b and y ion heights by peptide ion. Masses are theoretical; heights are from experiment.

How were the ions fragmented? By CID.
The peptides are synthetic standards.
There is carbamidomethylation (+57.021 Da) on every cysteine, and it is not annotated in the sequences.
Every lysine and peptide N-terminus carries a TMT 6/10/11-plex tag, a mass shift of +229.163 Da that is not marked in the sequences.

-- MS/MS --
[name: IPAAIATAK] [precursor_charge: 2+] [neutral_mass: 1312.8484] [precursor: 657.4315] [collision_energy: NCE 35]
# mass/charge,RelativeIntensity,ion
343.254,40,b1
376.276,6,y1
447.313,5,y2
486.308,2,y8^2
511.344,2,b3
548.361,13,y3
582.381,6,b4
619.398,13,y4
695.465,6,b5
732.482,6,y5
766.502,4,b6
803.519,3,y6
867.550,2,b7
874.556,2,y7
938.587,1,b8
971.609,100,y8

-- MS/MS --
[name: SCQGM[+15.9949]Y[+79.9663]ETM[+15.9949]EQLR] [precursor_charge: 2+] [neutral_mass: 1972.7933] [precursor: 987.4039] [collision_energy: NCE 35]
# mass/charge,RelativeIntensity,ion
288.203,13,y2
317.202,15,b1
397.197,1,y6^2
416.262,42,y3
461.719,2,y7^2
477.233,37,b2
545.304,49,y4
583.233,2,y8^2
605.291,100,b3
662.313,28,b4
685.262,5,y10^2
692.340,23,y5
749.291,7,y11^2
793.387,84,y6
809.348,21,b5
829.306,14,y12^2
922.430,49,y7
1052.378,21,b6
1165.459,26,y8
1181.421,55,b7
1282.468,19,b8
1312.495,4,y9
1369.516,58,y10
1429.504,10,b9
1558.546,38,b10
1657.606,9,y12
1686.605,13,b11
1799.689,20,b12

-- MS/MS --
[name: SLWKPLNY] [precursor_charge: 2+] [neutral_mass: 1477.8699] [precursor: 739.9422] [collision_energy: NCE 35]
# mass/charge,RelativeIntensity,ion
296.124,3,y2
317.202,10,b1
430.286,13,b2
432.263,4,y5^2
487.315,48,b4^2
506.261,14,y4
535.842,5,b5^2
592.384,30,b6^2
616.366,14,b3
649.405,100,b7^2
863.519,20,y5
973.624,36,b4
1049.598,19,y6
1162.682,9,y7
1183.760,1,b6